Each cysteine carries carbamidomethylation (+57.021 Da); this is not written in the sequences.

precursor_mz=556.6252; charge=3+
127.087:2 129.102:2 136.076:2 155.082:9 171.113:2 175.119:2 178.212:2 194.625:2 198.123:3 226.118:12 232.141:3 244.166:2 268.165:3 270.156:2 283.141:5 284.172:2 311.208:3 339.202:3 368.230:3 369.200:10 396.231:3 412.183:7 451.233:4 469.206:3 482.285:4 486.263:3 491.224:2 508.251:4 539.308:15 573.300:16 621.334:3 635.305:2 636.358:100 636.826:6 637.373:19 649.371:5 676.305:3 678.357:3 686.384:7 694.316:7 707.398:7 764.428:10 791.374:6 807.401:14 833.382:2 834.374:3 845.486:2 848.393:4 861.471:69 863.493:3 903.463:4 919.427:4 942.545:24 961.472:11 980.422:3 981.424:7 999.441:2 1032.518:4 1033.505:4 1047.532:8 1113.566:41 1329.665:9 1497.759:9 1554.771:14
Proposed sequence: IGPAGPQGEPGAPGIHGR
Assignment confidence: 0.99
Also possible: none close
Modified residues: none | Formula: C72H114N24O22 | Explained intensity: 63% | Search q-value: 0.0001 | From protein: Collagen alpha-1(IV) chain (LOC113501210, A0A7E5WBL6) | Observed mass: 1666.854 Da
Peak annotations:
mz,ion
175.119,y1
232.141,y2
369.200,y3
482.285,y4
539.308,y5
270.156,y5^2+
636.358,y6
707.398,y7
861.471,y9
1047.532,y11
636.826,y13^2+
1329.665,y14
1497.759,y16
1554.771,y17
171.113,b2
268.165,b3
339.202,b4
621.334,b7
678.357,b8
807.401,b9
961.472,b11
1032.518,b12
311.208,a4
127.087,int GP-CO
155.082,int GP
198.123,int PQ-CO
226.118,int PQ
283.141,int GPQ
412.183,int PQGE
451.233,int PAGPQ
508.251,int PAGPQG

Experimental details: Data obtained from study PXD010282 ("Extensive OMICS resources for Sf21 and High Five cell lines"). The study covers Spodoptera frugiperda and Trichoplusia ni. Conditions of this sample: strain: High Five; material: cells; extract: tryptic peptides, high pH reversed-phase prefractionated; method: MaxQuant Andromeda peak list, HCD FTMS. Digest: trypsin. Processing: isotope clusters collapsed and converted to charge 1; other peaks left as measured.